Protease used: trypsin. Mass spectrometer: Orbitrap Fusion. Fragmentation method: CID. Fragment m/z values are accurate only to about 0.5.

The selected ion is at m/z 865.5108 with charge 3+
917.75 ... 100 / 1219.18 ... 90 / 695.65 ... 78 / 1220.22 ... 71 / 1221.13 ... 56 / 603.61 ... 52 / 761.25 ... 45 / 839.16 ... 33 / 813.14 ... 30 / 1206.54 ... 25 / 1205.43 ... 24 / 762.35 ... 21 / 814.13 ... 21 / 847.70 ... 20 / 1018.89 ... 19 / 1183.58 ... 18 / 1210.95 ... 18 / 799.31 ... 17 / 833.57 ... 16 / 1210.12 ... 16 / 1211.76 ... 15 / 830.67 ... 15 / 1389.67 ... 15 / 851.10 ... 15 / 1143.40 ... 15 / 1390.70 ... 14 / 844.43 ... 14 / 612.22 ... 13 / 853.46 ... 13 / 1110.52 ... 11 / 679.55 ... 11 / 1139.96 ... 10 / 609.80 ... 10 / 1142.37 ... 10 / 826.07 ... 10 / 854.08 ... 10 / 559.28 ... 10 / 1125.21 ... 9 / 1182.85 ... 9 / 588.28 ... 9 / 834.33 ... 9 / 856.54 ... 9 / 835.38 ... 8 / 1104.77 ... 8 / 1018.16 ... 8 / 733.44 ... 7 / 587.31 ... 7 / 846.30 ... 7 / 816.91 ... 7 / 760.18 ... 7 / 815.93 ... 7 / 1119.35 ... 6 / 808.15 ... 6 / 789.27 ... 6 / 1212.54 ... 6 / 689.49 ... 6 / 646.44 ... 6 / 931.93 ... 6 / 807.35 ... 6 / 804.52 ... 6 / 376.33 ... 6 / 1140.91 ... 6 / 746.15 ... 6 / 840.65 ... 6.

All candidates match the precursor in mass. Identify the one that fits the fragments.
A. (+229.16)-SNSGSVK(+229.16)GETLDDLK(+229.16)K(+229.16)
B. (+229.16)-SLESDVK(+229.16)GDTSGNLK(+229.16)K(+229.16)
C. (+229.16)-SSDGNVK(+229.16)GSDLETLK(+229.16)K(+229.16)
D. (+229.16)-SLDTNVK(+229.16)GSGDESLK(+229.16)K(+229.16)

(+229.16)-SLESDVK(+229.16)GDTSGNLK(+229.16)K(+229.16), labeled B. Matched b and y fragment ions: 10 for A, 21 for B, 8 for C and 10 for D.

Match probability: 99%
Matched peaks:
- 376.33: y1
- 733.44: y2
- 1104.77: y6
- 1205.43: y7
- 603.61: y7++
- 689.49: y9++
- 917.75: y11++
- 612.22: y11+++
- 1018.89: y13++
- 679.55: y13+++
- 1139.96: y15++
- 760.18: y15+++
- 559.28: b3
- 646.44: b4
- 761.25: b5
- 1389.67: b9
- 695.65: b9++
- 746.15: b10++
- 789.27: b11++
- 1110.52: b15++
- 762.35: b5 isotope
- 1390.70: b9 isotope